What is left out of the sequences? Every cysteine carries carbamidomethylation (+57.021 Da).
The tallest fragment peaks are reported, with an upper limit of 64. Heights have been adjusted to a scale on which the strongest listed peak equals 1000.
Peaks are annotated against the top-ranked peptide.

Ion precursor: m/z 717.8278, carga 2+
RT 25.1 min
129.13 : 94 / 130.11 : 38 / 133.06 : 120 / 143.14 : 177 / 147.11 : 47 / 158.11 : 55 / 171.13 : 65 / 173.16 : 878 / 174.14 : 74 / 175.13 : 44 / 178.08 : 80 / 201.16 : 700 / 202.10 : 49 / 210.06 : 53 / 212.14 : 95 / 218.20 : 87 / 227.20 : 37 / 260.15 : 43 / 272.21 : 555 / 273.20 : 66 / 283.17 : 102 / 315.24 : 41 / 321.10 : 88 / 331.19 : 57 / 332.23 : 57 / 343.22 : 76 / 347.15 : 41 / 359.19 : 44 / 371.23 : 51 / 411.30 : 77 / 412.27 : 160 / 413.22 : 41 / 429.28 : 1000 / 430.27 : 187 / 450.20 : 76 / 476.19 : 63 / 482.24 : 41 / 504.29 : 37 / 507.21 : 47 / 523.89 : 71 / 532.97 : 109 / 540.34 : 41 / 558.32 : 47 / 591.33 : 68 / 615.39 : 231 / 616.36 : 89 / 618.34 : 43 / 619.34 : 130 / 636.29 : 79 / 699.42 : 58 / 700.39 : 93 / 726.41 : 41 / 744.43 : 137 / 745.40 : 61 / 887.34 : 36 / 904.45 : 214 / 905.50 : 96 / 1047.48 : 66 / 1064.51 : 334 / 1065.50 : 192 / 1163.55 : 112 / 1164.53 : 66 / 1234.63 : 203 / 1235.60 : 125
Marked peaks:
y1 +K	147.11
y2 +A	218.20
y3 +N	332.23
y4 +P	429.28
y5 +E	558.32
y6 +G	615.39
y7 +E	744.43
y8 +C	904.45
y9 +C	1064.51
y9++	532.97
y10 +V	1163.55
y11 +A	1234.63
b2 +TV	201.16
b3 +A	272.21
b4 +V	371.23
y1-H2O	129.13
y3-NH3	315.24
y4-H2O	411.30
y4-NH3	412.27
y5-H2O	540.34
y7-H2O	726.41
y8-NH3	887.34
y9-NH3	1047.48
a2	173.16
a4	343.22
y4-NH3 13C	413.22
y4 13C	430.27
y6 13C	616.36
y7 13C	745.40
y8 13C	905.50
y9 13C	1065.50
y10 13C	1164.53
y11 13C	1235.60
Proposed peptides:
  TVAVCCEGEPNAK (confidence 99%)
Modified residues: only the fixed ones
Molecular formula: C57H95N17O22S2
Theoretical neutral mass: 1433.6279 Da
Error: +9.2 ppm
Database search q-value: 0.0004
Organism: Trypanosoma brucei

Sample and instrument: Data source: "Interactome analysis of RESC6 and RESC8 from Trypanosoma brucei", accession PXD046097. Sampled organism(s): Trypanosoma brucei. Experimental condition: strain: procyclic form 29-13; material: mitochondrial extract; extract: streptavidin pulldown of biotinylated proteins; genotype: parental (no TurboID). Proteolytic enzyme: trypsin. Peptides were fragmented with HCD and the spectra were recorded on Orbitrap Fusion Lumos. MS2 resolution: low (0.5 m/z tolerance).